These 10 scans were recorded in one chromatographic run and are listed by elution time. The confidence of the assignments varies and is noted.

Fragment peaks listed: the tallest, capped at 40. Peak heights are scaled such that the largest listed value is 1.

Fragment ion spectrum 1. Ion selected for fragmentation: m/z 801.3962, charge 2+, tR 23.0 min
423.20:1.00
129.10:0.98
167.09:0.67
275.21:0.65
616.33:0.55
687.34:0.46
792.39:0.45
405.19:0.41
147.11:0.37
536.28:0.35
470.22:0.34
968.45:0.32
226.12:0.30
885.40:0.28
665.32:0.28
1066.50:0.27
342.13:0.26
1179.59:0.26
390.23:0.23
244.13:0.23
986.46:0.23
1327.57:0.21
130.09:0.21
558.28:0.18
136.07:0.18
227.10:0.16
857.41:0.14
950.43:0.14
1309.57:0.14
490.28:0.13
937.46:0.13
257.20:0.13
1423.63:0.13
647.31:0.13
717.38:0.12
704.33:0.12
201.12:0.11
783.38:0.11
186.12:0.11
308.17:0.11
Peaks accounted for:
| m/z | ion |
|---|---|
| 423.20 | b3 |
| 129.10 | y1-H2O |
| 275.21 | y2 |
| 616.33 | y5 |
| 687.34 | y11++ |
| 792.39 | p-H2O++ |
| 405.19 | b3-H2O |
| 147.11 | y1 |
| 536.28 | b4 |
| 470.22 | internal PEDK |
| 968.45 | b8-H2O |
| 885.40 | b7 |
| 665.32 | b5 |
| 1066.50 | y9 |
| 342.13 | internal PED |
| 1179.59 | y10 |
| 390.23 | y3 |
| 244.13 | internal DK |
| 986.46 | b8 |
| 1327.57 | b11 |
| 130.09 | y1-NH3 |
| 136.07 | Imm-Y |
| 227.10 | internal PE |
| 857.41 | a7 |
| 1309.57 | b11-H2O |
| 937.46 | y8 |
| 257.20 | y2-H2O |
| 647.31 | b5-H2O |
| 717.38 | y6 |
| 704.33 | b6-H2O |
| 201.12 | a2 |
| 308.17 | internal H[Carbamidomethyl]I |
Peptide: EVH[Carbamidomethyl]IEGYTPEDKK
Estimated confidence: likely, 75%

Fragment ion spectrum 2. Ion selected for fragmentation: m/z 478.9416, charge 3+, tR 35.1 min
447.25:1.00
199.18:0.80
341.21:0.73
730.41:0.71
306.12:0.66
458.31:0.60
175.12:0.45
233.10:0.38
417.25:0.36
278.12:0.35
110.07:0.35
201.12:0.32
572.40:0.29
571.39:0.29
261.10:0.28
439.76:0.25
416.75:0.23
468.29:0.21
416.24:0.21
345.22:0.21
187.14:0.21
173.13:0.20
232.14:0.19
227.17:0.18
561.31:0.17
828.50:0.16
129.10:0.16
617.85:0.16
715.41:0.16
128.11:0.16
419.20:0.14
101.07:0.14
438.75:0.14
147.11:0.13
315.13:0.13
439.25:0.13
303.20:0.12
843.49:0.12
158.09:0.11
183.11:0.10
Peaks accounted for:
| m/z | ion |
|---|---|
| 447.25 | y8++ |
| 341.21 | y6++ |
| 175.12 | y1 |
| 201.12 | b2 |
| 468.29 | y4 |
| 173.13 | a2 |
| 561.31 | y10++ |
| 617.85 | y11++ |
| 439.25 | internal IIDP |
| 158.09 | y1-NH3 |
| 183.11 | b2-H2O |
Peptide: VTIIDPN[Deamidated]GRPPVR
Estimated confidence: near certain, 98%
Backbone bonds with an ion: 6 of 12 | From protein: Intermembrane phospholipid transport system binding protein MlaC (mlaC, P0ADV7) | Protein positions: 135-147

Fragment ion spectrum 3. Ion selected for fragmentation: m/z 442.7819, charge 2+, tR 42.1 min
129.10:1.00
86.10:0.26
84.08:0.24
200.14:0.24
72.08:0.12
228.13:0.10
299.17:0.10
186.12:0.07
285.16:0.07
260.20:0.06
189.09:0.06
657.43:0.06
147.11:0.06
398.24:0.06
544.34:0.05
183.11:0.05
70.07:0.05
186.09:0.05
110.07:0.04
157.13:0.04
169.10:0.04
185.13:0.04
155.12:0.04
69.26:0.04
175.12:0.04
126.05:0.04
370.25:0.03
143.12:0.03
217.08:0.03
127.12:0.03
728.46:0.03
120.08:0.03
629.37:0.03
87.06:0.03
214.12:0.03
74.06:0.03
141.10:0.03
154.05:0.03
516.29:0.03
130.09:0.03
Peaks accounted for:
| m/z | ion |
|---|---|
| 129.10 | a1 |
| 86.10 | Imm-L/I |
| 84.08 | Imm-K-NH3 |
| 200.14 | a2 |
| 72.08 | Imm-V |
| 228.13 | b2 |
| 299.17 | internal IAN |
| 186.12 | internal NV-CO |
| 285.16 | internal ANV |
| 260.20 | y2 |
| 657.43 | y6 |
| 147.11 | y1 |
| 398.24 | internal IANV |
| 544.34 | y5 |
| 186.09 | internal AN |
| 157.13 | internal AI-CO |
| 185.13 | internal AI |
| 728.46 | y7 |
| 87.06 | Imm-N |
| 214.12 | internal NV |
| 130.09 | y1-NH3 |
Peptide: [Carbamidomethyl]-VAIANVLK
Estimated confidence: likely, 75%

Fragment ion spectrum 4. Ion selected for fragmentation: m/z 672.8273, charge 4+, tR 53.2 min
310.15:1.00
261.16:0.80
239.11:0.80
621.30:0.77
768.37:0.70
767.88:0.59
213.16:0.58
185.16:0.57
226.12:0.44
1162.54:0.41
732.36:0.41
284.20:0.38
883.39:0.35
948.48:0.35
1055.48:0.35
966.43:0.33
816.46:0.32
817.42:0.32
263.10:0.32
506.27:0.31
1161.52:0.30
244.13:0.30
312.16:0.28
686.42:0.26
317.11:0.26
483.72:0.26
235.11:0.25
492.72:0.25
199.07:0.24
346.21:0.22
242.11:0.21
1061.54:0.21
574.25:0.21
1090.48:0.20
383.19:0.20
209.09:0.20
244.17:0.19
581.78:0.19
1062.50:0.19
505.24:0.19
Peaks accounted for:
| m/z | ion |
|---|---|
| 310.15 | b3 |
| 261.16 | y2 |
| 239.11 | b2 |
| 621.30 | b6 |
| 768.37 | b7 |
| 767.88 | y14++ |
| 732.36 | y13++ |
| 883.39 | b8 |
| 1055.48 | b10 |
| 966.43 | b9-H2O |
| 817.42 | y15++ |
| 263.10 | internal DF |
| 506.27 | b5 |
| 244.13 | y2-NH3 |
| 312.16 | internal PVD |
| 483.72 | b9-H2O++ |
| 235.11 | internal DF-CO |
| 492.72 | b9++ |
| 574.25 | internal PVDFD |
| 383.19 | internal APVD |
| 581.78 | y10++ |
Peptide: THAPVDFDTAVASTITSH[Carbamidomethyl]DAGYINK
Estimated confidence: toss-up, 60%
Other candidates: THAPVDFDTAVASTITSHD[Carbamidomethyl]AGYINK, long shot, 10%
The doubt is over which residue is modified.

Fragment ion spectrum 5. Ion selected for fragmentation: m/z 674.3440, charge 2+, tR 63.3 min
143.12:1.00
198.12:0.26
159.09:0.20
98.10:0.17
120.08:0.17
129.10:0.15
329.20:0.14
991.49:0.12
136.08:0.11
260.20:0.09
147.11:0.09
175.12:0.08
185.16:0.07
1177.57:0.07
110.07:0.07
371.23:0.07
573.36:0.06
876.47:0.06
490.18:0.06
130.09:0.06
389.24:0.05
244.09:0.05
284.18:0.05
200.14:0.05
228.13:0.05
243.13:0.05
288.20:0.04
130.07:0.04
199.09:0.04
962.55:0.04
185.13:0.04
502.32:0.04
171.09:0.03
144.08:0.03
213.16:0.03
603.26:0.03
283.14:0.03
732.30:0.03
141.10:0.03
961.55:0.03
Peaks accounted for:
| m/z | ion |
|---|---|
| 143.12 | a1 |
| 159.09 | Imm-W |
| 129.10 | y1-H2O |
| 329.20 | a2 |
| 991.49 | y9 |
| 260.20 | y2 |
| 147.11 | y1 |
| 1177.57 | y10 |
| 371.23 | y3-H2O |
| 573.36 | y5 |
| 876.47 | y8 |
| 130.09 | y1-NH3 |
| 389.24 | y3 |
| 243.13 | internal LE |
| 185.13 | internal AL |
| 502.32 | y4 |
Peptide: [Carbamidomethyl]-IWDSTDALELK
Estimated confidence: very likely, 90%
Backbone bonds with an ion: 8 of 10 | From protein: Dihydrolipoyl dehydrogenase (lpdA, P0A9P2) | Protein positions: 162-172

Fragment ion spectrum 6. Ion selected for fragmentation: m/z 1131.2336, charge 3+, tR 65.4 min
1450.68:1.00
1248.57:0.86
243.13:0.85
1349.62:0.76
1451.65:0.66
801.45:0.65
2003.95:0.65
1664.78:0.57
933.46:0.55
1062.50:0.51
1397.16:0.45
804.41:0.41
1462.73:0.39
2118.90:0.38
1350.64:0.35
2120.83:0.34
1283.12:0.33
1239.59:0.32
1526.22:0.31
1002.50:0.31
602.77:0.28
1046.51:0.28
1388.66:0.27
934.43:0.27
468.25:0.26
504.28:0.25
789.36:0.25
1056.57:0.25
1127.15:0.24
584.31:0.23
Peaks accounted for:
| m/z | ion |
|---|---|
| 1450.68 | y11 |
| 1248.57 | y9 |
| 243.13 | b2 |
| 1349.62 | y10 |
| 2003.95 | y16 |
| 1664.78 | y13 |
| 933.46 | y7 |
| 1062.50 | y8 |
| 804.41 | y6 |
| 1002.50 | y16++ |
| 468.25 | b5-H2O |
| 504.28 | y4 |
Peptide: ELVSGLTQSATGKDPEITITTWEEWNSNRK isolated at M+1
Estimated confidence: very likely, 85%
Other candidates: ELVSGLTQ[Deamidated]SATGKDPEITITTWEEWNSNRK, long shot, 5%
The extra dalton could be deamidation or an isotope peak.
Backbone bonds with an ion: 10 of 29 | From protein: Uncharacterized protein YdiZ (ydiZ, P64480) | Protein positions: 67-96

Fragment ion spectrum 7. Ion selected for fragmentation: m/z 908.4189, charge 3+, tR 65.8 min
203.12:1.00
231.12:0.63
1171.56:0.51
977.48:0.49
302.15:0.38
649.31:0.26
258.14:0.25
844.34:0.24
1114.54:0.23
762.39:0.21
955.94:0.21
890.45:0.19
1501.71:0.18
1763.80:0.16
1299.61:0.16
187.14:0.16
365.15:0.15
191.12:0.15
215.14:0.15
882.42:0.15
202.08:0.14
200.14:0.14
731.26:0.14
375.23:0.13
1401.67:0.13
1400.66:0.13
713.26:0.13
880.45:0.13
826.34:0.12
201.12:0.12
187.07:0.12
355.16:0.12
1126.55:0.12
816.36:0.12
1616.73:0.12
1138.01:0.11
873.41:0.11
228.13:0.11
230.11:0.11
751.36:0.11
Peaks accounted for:
| m/z | ion |
|---|---|
| 203.12 | a2 |
| 231.12 | b2 |
| 1171.56 | y11 |
| 977.48 | y9 |
| 302.15 | b3 |
| 649.31 | y6 |
| 1114.54 | y10 |
| 762.39 | y7 |
| 955.94 | y17++ |
| 890.45 | y8 |
| 1501.71 | y14 |
| 1763.80 | y16 |
| 1299.61 | y12 |
| 365.15 | internal SNY |
| 882.42 | y16++ |
| 202.08 | internal SN |
| 200.14 | internal IN-CO |
| 375.23 | y3 |
| 1400.66 | y13 |
| 201.12 | internal TV |
| 1616.73 | y15 |
| 1138.01 | y20++ |
| 873.41 | y8-NH3 |
| 228.13 | internal IN |
| 230.11 | internal TQ |
| 751.36 | y14++ |
Peptide: MVAFSNYFFDTTQGHSQINGCTVR
Estimated confidence: near certain, 99%
Backbone bonds with an ion: 16 of 23 | From protein: Tryptophanase (tnaA, Q8XB34) | Protein positions: 128-151

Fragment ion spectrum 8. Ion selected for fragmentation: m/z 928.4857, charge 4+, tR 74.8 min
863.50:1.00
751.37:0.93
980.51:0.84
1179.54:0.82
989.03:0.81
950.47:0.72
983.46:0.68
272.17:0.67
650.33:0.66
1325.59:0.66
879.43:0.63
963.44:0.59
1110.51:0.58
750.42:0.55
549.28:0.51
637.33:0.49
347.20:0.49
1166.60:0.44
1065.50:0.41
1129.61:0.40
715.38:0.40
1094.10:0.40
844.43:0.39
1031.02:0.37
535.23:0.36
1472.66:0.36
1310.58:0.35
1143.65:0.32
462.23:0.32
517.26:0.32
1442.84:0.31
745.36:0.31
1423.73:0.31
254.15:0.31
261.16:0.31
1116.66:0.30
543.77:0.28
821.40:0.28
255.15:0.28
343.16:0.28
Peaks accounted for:
| m/z | ion |
|---|---|
| 863.50 | b8 |
| 751.37 | y7 |
| 1179.54 | y11 |
| 989.03 | b19++ |
| 950.47 | y9 |
| 272.17 | y2 |
| 650.33 | y6 |
| 879.43 | y8 |
| 750.42 | b7 |
| 549.28 | y5 |
| 637.33 | b6 |
| 1065.50 | y10 |
| 1094.10 | b21++ |
| 535.23 | internal PHN[Deamidated]GQ |
| 1310.58 | y12 |
| 1143.65 | b22++ |
| 1442.84 | b14 |
| 1423.73 | y27++ |
| 254.15 | internal PGV |
| 255.15 | y2-NH3 |
Peptide: ELLSHGLLPGVVQVPHN[Deamidated]GQPIVLMNDAQTTGGYPR isolated at M+2
Estimated confidence: very likely, 85%
Backbone bonds with an ion: 16 of 34 | From protein: 5-oxoprolinase subunit C (pxpC, P75745) | Protein positions: 223-257

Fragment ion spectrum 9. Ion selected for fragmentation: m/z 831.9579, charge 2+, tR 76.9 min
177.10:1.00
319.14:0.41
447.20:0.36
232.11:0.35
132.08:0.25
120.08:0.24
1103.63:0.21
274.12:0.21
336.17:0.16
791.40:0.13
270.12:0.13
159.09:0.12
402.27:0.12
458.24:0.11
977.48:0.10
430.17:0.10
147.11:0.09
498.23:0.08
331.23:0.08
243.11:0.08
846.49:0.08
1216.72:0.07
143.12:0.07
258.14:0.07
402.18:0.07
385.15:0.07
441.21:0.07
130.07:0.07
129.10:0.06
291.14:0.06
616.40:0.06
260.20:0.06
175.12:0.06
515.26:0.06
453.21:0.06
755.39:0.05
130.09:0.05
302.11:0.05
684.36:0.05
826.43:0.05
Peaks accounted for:
| m/z | ion |
|---|---|
| 177.10 | a1 |
| 319.14 | b2 |
| 447.20 | b3 |
| 120.08 | Imm-F |
| 1103.63 | y11 |
| 402.27 | y4 |
| 430.17 | b3-NH3 |
| 147.11 | y1 |
| 331.23 | y3 |
| 243.11 | internal NQ |
| 846.49 | y8 |
| 1216.72 | y12 |
| 258.14 | internal IGS |
| 129.10 | y1-H2O |
| 291.14 | a2 |
| 616.40 | y6 |
| 260.20 | y2 |
| 130.09 | y1-NH3 |
| 302.11 | b2-NH3 |
Peptide: [Carbamidomethyl]-FNQIGSLTETLAAIK
Estimated confidence: likely, 70%

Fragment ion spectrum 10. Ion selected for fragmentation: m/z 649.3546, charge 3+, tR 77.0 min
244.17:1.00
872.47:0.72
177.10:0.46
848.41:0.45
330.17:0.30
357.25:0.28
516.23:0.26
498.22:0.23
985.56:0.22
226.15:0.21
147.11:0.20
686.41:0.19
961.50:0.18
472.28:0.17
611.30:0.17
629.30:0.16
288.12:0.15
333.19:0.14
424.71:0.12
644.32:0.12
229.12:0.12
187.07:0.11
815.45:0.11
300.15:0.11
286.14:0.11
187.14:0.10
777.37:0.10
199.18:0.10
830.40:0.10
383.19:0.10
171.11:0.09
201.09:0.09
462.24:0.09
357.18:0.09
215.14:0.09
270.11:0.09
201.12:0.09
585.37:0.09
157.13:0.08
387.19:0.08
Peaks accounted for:
| m/z | ion |
|---|---|
| 244.17 | y2 |
| 872.47 | y8 |
| 177.10 | a1 |
| 848.41 | b7 |
| 330.17 | internal TLD |
| 357.25 | y3 |
| 985.56 | y9 |
| 226.15 | y2-H2O |
| 147.11 | y1 |
| 686.41 | y6 |
| 961.50 | b8 |
| 472.28 | y4 |
| 288.12 | internal GET |
| 333.19 | b2 |
| 424.71 | b7++ |
| 229.12 | internal VE |
| 187.07 | internal GE |
| 815.45 | y7 |
| 300.15 | internal VEA |
| 187.14 | internal TL-CO |
| 777.37 | b6 |
| 830.40 | b7-H2O |
| 171.11 | internal LG |
| 201.09 | internal EA |
| 462.24 | b3 |
| 215.14 | internal TL |
| 270.11 | internal GET-H2O |
| 201.12 | internal VE-CO |
| 387.19 | internal SVEA |
Peptide: [Carbamidomethyl]-FKESVEAILGETLDLPK
Estimated confidence: likely, 65%
Other candidates: FK[Carbamidomethyl]ESVEAILGETLDLPK, long shot, 5%
The doubt is over which residue is modified.

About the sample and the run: Organism: Escherichia coli. Proteins were digested with trypsin. Acquired on Q Exactive with HCD.